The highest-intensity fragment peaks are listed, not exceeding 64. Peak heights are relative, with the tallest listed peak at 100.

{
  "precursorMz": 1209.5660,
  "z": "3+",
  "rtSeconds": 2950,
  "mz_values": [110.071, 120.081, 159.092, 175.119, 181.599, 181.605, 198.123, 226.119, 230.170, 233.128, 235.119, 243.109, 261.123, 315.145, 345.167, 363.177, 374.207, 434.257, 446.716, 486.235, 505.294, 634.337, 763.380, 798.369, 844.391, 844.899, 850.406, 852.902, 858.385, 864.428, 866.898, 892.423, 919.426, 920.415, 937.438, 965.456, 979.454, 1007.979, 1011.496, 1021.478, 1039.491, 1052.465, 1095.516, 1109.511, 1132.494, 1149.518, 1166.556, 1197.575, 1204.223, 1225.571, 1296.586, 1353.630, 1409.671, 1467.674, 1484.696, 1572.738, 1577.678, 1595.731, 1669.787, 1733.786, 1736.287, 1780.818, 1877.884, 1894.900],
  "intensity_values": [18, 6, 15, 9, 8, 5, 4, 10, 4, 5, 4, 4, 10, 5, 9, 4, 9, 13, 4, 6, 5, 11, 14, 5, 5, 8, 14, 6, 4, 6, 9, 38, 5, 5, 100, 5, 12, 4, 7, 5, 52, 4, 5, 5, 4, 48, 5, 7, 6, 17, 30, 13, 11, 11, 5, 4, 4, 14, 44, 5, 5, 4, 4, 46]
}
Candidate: [+304.2071]-EAEEEFWQNQHPQPYIFPDSPGGTSFER (99%)
Monoisotopic mass: 3625.6711 Da
Error: +1.4 ppm
Bonds covered: 21 of 27
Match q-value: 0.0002
Source protein: NADH dehydrogenase [ubiquinone] 1 beta subcomplex subunit 9 (Ndufb9, Q9CQJ8)
Position in protein: 66-93
Taxon: Mus musculus
Observed mass: 3625.676 Da
Residues whose order the peaks leave open: P12-Q13, P21-S25, F26-E27
Fragment ions:
175.119 → y1
226.119 → y3++
850.406 → y8
937.438 → y9
1052.465 → y10
1149.518 → y11
1296.586 → y12
1409.671 → y13
1572.738 → y14
1669.787 → y15
1894.900 → y17
434.257 → b1
505.294 → b2
634.337 → b3
763.380 → b4
892.423 → b5
1039.491 → b6
1225.571 → b7
1353.630 → b8
1467.674 → b9
1595.731 → b10
866.898 → b11++
979.454 → b13++
1109.511 → b15++
261.123 → y4-NH3++
919.426 → y9-H2O
920.415 → y9-NH3
1132.494 → y11-NH3
1780.818 → y16-NH3
1877.884 → y17-NH3
1021.478 → b6-H2O
858.385 → b11-NH3++
864.428 → a5
1011.496 → a6
1197.575 → a7
235.119 → internal-HP
243.109 → internal-QN
315.145 → internal-WQ
363.177 → internal-QHP
374.207 → internal-PYI
486.235 → internal-PQPY
110.071 → imm H
120.081 → imm F
159.092 → imm W

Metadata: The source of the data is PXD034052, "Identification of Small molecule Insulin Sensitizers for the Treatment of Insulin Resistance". Source species: Mus musculus. Sample conditions: multiplex: pooled TMTpro-16plex channels of mixed experimental conditions. Enzyme used for proteolysis: trypsin. The peptide ions were fragmented by HCD; the mass spectrometer was Orbitrap Eclipse.